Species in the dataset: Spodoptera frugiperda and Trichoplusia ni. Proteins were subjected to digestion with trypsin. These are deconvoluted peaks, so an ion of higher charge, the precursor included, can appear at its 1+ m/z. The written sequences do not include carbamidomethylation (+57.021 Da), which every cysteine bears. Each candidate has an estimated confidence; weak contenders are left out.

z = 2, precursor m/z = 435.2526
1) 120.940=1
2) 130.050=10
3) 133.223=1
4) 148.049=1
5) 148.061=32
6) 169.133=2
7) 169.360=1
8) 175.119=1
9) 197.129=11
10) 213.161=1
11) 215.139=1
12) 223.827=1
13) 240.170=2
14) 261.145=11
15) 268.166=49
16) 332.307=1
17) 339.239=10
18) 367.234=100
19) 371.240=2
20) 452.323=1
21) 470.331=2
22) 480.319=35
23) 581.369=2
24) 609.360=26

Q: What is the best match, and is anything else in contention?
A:
1. GIPVEILE 90%

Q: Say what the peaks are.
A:
ion	m/z
y1-H2O	130.05
y1	148.06
int(PV-CO)	169.13
int(PV)	197.13
a3	240.17
y2	261.15
b3	268.17
a4	339.24
b4	367.23
a6	581.37
b6	609.36